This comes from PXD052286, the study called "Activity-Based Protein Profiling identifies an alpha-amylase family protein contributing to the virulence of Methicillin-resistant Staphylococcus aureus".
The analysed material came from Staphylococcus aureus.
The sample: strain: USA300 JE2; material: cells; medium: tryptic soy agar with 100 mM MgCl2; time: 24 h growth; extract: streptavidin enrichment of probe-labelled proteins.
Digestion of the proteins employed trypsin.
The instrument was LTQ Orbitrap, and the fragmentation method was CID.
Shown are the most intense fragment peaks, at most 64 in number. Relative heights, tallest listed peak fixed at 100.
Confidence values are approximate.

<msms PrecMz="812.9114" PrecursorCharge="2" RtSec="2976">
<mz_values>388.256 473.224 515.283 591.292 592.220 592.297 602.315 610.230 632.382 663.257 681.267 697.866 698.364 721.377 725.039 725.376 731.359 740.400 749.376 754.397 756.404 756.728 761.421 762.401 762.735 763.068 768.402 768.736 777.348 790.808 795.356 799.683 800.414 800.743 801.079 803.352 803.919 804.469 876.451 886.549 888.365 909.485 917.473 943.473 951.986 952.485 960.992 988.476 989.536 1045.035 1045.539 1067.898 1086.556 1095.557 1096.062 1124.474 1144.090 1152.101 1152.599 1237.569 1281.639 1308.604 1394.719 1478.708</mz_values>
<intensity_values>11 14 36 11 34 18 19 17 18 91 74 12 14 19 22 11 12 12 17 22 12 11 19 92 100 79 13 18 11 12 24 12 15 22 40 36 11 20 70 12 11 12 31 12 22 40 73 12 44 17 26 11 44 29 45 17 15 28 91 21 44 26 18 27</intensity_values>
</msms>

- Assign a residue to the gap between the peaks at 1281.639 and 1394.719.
  A residue mass of 113.084, that of leucine or isoleucine (L/I), matches the observed gap of 113.080.

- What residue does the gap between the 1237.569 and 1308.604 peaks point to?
  Taking the difference yields 71.035, in agreement with alanine (A), residue mass 71.037.

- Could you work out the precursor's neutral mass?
  (m/z − 1.00728) × 2 = 1623.808 Da.

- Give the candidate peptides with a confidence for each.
    TEIEYLDEMIAGIK	very strong

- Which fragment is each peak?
  388.26  y4
632.38  y6
761.42  y7
876.45  y8
989.54  y9
1152.60  y10
1281.64  y11
1394.72  y12
697.87  y12 2+
473.22  b4
749.38  b6
1124.47  b9
1237.57  b10
1308.60  b11
1478.71  b13
731.36  b6-H2O
721.38  a6
698.36  y12 2+ isotope

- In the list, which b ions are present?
  b4, b6, b9, b10, b11 and b13.

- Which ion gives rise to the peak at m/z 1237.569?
  It is b10 at m/z 1237.569: the first 10 residues (TEIEYLDEMI), charge 1+.